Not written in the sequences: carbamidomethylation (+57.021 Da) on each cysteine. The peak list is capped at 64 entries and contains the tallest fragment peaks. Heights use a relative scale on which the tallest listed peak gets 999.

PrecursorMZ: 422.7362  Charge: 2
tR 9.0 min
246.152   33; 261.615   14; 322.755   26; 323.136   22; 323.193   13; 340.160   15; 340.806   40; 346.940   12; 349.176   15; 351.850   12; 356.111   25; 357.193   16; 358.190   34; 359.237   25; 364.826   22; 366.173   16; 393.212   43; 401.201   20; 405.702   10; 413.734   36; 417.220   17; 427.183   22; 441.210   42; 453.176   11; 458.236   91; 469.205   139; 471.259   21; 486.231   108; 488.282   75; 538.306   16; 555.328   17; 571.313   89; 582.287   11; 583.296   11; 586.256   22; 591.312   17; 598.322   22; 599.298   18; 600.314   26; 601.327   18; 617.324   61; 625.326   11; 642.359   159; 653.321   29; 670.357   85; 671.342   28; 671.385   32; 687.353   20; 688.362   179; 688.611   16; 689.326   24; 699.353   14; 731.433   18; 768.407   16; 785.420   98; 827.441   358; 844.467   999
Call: RAEELAR, very strong, 99%
Theoretical neutral mass: 843.4563 Da; Mass error: +1.9 ppm; Matched intensity: 62%; Backbone bonds with an ion: 6 of 6; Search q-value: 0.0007; From protein: TldD/PmbA family protein (CCNA_02915, A0A0H3CB00); Location: 84-90; Taxon: Caulobacter vibrioides; Order not shown by the fragments: none
Identified fragments: p 844.467, y6 688.362, a6 642.359, b4-NH3 469.205, b4 486.231, a4 458.236, b6 670.357, y4 488.282, y5 617.324, p-H2O^2 413.734, y2 246.152, b6-NH3 653.321, y6-NH3 671.342, y3 359.237, y4-NH3 471.259, b3 357.193, b3-NH3 340.160, b5-NH3 582.287

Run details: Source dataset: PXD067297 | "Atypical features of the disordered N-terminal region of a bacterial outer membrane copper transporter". The sample under study is from Caulobacter vibrioides NA1000. Sample conditions: strain: NA1000; medium: PYE. For digestion, trypsin was used. The spectra were recorded on timsTOF Pro.